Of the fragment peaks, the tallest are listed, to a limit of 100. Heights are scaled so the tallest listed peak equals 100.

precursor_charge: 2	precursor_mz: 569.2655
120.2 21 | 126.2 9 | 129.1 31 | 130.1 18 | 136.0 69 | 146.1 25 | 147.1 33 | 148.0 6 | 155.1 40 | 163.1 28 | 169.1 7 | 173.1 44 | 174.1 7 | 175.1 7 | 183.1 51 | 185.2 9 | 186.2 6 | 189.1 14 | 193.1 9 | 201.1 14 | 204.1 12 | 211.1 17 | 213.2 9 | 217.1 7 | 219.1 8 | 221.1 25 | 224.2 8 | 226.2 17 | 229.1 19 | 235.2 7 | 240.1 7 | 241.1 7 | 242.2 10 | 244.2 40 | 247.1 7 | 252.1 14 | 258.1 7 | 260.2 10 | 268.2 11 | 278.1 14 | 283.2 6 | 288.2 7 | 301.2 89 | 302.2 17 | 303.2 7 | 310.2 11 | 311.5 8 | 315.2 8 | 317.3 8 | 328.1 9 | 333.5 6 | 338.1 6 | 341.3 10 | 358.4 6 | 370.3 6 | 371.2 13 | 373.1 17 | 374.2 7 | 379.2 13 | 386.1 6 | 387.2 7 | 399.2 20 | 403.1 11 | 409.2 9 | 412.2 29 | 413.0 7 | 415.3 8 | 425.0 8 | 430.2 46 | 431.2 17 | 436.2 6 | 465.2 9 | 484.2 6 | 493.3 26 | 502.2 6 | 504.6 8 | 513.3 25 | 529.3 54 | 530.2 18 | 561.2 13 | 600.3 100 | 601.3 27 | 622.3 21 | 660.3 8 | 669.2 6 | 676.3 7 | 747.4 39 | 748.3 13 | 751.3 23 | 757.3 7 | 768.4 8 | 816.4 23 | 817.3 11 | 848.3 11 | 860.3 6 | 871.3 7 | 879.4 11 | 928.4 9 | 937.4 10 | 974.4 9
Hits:
- T[+79.9663]ARESTAPPK (confidence 80%)
- TARES[+79.9663]TAPPK (confidence 10%)
Protein's organism: Mus musculus
Observed mass: 1136.516 Da
Peak annotations for the leading candidate: y_1-H2O 129.1, y_1 147.1, b_2-H3PO4 155.1, b_2-H2O 235.2, y_2 244.2, y_3 341.3, b_3 409.2, y_4 412.2, y_4 isotope 413.0, y_5 513.3, y_6 600.3, y_6 isotope 601.3, b_9-NH3 974.4

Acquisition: Sample organism: Mus musculus. Instrument used: Orbitrap Fusion Lumos. Fragments were measured at unit resolution, so match them within 0.5 m/z.